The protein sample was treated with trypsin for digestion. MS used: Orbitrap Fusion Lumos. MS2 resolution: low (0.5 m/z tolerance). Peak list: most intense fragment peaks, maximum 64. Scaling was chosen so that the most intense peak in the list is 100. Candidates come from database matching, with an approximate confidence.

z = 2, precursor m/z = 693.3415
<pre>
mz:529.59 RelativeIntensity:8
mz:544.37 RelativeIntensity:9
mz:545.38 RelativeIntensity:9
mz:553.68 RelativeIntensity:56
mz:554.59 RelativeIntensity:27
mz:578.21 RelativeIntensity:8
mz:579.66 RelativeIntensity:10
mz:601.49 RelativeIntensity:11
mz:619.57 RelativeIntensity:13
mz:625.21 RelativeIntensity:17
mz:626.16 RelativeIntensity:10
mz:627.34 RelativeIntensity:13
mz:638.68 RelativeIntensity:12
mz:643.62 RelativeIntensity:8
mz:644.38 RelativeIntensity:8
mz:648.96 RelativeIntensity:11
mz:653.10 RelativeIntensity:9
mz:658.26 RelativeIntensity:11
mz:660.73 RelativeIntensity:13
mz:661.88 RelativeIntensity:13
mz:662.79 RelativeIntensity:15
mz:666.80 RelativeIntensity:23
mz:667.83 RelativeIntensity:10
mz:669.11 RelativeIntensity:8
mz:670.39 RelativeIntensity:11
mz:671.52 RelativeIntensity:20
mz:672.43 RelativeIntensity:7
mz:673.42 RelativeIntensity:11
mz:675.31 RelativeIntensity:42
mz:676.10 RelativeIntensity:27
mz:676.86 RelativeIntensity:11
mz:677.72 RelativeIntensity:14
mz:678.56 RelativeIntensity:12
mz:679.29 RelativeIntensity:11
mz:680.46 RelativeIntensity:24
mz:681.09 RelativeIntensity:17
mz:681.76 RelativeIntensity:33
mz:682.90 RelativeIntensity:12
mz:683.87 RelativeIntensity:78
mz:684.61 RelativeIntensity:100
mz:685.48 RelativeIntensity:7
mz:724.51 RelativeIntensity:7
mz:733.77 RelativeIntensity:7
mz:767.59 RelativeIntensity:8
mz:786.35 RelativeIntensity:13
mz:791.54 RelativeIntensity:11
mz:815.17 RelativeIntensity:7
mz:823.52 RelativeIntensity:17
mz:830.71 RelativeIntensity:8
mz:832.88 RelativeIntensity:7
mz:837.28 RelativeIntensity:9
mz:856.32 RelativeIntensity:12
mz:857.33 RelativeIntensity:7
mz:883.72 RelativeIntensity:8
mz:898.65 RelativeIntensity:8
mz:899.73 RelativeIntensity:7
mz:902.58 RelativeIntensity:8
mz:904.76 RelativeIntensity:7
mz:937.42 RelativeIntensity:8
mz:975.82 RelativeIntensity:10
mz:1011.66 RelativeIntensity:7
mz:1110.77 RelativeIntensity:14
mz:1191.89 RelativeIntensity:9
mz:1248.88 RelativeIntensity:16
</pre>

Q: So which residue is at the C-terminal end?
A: K, that is, lysine.

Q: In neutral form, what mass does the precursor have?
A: That works out to 1384.668 Da: (m/z − 1.00728) × 2.

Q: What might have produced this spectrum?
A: HGSEALGDMLVEK, 99%

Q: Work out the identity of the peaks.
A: 619.57: y5, 791.54: y7, 904.76: y8, 975.82: y9, 1191.89: y11, 1248.88: y12, 625.21: y12 2+, 767.59: b8, 898.65: b9, 1011.66: b10, 1110.77: b11, 601.49: y5-H2O, 684.61: p-H2O 2+